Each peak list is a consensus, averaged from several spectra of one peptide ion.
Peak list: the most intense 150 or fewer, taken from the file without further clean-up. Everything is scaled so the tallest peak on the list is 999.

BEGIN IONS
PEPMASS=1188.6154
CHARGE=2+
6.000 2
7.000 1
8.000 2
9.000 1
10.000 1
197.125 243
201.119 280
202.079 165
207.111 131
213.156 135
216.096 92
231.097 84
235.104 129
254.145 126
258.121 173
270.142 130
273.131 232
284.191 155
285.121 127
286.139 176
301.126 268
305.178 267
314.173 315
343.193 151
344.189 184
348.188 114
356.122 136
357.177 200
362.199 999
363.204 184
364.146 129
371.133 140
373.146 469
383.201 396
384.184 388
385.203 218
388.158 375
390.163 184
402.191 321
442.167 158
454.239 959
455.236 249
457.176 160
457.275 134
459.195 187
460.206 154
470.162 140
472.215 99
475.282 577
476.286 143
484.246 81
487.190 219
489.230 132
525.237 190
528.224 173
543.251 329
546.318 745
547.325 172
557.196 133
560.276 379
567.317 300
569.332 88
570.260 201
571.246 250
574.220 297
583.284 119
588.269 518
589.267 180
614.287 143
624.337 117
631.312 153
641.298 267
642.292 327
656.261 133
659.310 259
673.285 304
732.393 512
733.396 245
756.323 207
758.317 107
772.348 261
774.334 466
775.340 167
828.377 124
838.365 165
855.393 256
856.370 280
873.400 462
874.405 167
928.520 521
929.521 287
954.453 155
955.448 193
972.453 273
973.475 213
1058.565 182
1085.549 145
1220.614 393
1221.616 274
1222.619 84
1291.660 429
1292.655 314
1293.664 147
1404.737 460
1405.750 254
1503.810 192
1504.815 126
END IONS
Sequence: SISNWADVVIAYEPVWAIGTGK
Match probability: 99%
Alternative assignments: n/a
Modifications: none; Backbone bonds with an ion: 15 of 21
Identified fragments:
int PV: 197.13
b2: 201.12
int SN: 202.08
int AY-CO: 207.11
int VI: 213.16
int GTG: 216.10
int AY: 235.10
int WA: 258.12
b3-H2O: 270.14
int NW-CO: 273.13
int VIA: 284.19
int ADV: 286.14
int NW: 301.13
y3: 305.18
int DVV: 314.17
int AIGT: 343.19
y4-H2O: 344.19
int IAY: 348.19
y4: 362.20
y4 isotope: 363.20
int AYE: 364.15
int WAD: 373.15
int PVW: 383.20
b4-H2O: 384.18
int ADVV: 385.20
int SNW: 388.16
int YEP: 390.16
b4: 402.19
int PVWA: 454.24
int PVWA isotope: 455.24
y5-H2O: 457.28
int SNWA: 459.20
int WADV: 472.22
y5: 475.28
y5 isotope: 476.29
int NWAD: 487.19
int YEPV: 489.23
y6: 546.32
y6 isotope: 547.33
a5: 560.28
int PVWAI: 567.32
b5-H2O: 570.26
b5-NH3: 571.25
b5: 588.27
b5 isotope: 589.27
int PVWAIG: 624.34
a6: 631.31
b6-H2O: 641.30
b6: 659.31
y7: 732.39
y7 isotope: 733.40
b7-H2O: 756.32
b7: 774.33
b7 isotope: 775.34
b8-H2O: 855.39
b8-NH3: 856.37
b8: 873.40
b8 isotope: 874.41
y9: 928.52
y9 isotope: 929.52
b9-H2O: 954.45
b9-NH3: 955.45
b9: 972.45
b10: 1085.55
y11: 1220.61
y11 isotope: 1221.62
y11 2nd isotope: 1222.62
y12: 1291.66
y12 isotope: 1292.66
y12 2nd isotope: 1293.66
y13: 1404.74
y13 isotope: 1405.75
y14: 1503.81
y14 isotope: 1504.82

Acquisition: Sampled organism(s): Zea mays. Peptide fragmentation: CID.